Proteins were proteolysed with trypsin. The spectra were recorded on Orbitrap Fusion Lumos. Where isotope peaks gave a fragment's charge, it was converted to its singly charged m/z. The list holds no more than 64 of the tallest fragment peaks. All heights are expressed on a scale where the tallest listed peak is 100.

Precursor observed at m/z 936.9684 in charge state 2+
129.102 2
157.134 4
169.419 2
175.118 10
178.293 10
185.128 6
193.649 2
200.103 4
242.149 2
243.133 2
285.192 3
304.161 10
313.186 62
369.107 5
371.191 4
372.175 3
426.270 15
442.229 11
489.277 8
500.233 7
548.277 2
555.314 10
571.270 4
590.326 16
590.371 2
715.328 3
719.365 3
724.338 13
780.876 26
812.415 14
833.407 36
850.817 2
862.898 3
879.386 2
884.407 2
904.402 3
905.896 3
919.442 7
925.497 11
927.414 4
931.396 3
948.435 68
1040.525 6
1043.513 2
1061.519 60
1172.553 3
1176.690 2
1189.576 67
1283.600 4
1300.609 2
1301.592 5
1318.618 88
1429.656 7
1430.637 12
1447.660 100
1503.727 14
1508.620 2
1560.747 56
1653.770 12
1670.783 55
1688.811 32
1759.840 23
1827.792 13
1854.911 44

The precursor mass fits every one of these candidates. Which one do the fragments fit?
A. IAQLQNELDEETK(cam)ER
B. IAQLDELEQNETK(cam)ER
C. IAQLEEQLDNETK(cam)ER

The peptide is IAQLEEQLDNETK(cam)ER (C). Matched ions (b and y): 15 for A, 17 for B and 24 for C.

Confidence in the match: fairly confident
Assigned peaks: 175.118: y1 | 304.161: y2 | 489.277: y3 | 590.326: y4 | 719.365: y5 | 833.407: y6 | 948.435: y7 | 1061.519: y8 | 1189.576: y9 | 1318.618: y10 | 1447.660: y11 | 724.338: y11 2+ | 1560.747: y12 | 780.876: y12 2+ | 1688.811: y13 | 1759.840: y14 | 185.128: b2 | 313.186: b3 | 426.270: b4 | 555.314: b5 | 812.415: b7 | 925.497: b8 | 1040.525: b9 | 1283.600: b11 | 1043.513: y8-H2O | 1172.553: y9-NH3 | 1300.609: y10-H2O | 1301.592: y10-NH3 | 1429.656: y11-H2O | 1430.637: y11-NH3 | 715.328: y11-H2O 2+ | 1670.783: y13-H2O | 157.134: a2 | 285.192: a3 | 200.103: int. AQ | 242.149: int. QL | 243.133: int. LE | 371.191: int. QLE | 372.175: int. LEE | 442.229: int. AQLE | 500.233: int. QLEE